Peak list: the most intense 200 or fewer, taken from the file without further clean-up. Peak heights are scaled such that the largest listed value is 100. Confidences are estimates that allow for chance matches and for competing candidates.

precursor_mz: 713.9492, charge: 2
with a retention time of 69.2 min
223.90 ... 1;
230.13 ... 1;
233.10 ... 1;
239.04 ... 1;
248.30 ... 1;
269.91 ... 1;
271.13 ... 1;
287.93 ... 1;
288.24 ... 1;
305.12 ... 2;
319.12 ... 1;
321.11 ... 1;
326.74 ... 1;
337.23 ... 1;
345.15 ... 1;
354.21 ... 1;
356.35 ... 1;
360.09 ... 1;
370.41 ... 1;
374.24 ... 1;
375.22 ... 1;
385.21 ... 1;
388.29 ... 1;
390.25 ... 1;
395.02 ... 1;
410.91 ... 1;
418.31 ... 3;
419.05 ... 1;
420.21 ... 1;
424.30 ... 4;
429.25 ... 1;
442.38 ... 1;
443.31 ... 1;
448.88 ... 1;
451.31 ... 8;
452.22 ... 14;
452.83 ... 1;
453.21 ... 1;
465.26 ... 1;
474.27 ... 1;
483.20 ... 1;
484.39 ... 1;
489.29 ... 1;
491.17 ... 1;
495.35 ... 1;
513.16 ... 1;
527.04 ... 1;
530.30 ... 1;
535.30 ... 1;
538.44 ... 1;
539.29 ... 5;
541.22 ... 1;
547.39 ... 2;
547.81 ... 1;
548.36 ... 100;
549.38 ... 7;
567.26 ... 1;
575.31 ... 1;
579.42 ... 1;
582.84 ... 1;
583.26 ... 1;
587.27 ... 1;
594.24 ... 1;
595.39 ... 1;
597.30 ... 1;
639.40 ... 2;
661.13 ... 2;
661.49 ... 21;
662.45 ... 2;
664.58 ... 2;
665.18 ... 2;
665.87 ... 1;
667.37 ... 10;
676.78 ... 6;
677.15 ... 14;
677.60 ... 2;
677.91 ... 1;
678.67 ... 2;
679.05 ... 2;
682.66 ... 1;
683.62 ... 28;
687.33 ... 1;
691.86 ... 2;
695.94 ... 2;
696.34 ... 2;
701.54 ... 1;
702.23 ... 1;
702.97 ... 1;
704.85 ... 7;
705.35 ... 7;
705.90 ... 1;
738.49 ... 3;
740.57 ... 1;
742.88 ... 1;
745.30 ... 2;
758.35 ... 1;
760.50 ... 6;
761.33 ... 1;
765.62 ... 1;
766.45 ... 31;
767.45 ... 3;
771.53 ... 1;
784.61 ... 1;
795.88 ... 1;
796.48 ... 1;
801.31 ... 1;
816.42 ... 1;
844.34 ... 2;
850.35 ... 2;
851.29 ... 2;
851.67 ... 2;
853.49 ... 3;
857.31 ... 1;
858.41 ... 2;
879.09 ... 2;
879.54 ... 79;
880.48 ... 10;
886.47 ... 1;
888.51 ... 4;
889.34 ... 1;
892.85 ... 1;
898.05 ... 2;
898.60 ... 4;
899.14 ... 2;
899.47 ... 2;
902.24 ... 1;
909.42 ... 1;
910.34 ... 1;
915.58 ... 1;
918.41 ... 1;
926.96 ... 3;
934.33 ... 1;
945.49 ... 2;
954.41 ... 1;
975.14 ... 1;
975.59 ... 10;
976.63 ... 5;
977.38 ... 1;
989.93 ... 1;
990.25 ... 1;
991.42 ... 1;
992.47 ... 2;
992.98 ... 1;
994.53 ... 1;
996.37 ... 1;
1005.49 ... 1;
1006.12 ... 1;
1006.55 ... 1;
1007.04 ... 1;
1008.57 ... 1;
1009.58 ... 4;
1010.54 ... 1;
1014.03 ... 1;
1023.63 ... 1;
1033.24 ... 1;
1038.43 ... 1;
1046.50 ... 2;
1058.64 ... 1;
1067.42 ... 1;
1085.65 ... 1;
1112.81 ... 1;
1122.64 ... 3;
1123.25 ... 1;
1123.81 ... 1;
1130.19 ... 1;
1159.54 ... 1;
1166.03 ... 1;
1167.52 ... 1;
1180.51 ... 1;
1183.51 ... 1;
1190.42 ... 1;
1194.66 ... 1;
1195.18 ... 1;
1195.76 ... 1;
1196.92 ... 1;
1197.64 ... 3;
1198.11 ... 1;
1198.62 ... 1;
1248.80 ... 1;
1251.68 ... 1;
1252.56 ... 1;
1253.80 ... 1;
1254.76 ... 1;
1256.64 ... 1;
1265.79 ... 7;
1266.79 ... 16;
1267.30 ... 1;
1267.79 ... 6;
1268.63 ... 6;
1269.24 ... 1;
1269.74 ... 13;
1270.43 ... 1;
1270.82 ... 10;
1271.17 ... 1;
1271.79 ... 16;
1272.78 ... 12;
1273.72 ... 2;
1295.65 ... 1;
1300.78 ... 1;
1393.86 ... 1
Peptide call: [TMTpro]-FSQVIPK[TMTpro] (0.99)
Chemical formula: C55[13C]14H113N11[15N]4O16
Calculated mass: 1425.8841 Da
Bonds covered: 6 of 6
Protein: Lipoprotein (KY5_0159c, A0A291Q0Z9)
Observed mass: 1425.884 Da
Order taken from the database: none
Fragment annotation: 548.36 y2; 879.54 b5; 766.45 b4; 661.49 y3; 452.22 b1; 880.48 b5 iso1; 975.59 y6; 667.37 b3; 451.31 y1; 704.85 p-H2O++; 549.38 y2 iso1; 760.50 y4; 539.29 b2; 888.51 y5; 424.30 a1; 767.45 b4 iso1; 738.49 a4; 662.45 y3 iso1; 889.34 y5 iso1; 761.33 y4 iso1

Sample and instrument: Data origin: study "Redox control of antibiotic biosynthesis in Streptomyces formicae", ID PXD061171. Taxonomy: Streptomyces formicae. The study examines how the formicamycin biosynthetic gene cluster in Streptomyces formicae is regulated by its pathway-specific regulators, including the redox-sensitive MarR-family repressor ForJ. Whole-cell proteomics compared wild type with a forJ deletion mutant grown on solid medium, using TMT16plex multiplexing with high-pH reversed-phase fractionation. Sample details: material: whole-cell biomass; medium: SFM agar; time: 5 days growth. Proteolytic enzyme: trypsin. Mass spectrometer Orbitrap Eclipse, fragmentation CID. Fragment masses are of low resolution, good to about 0.5 m/z.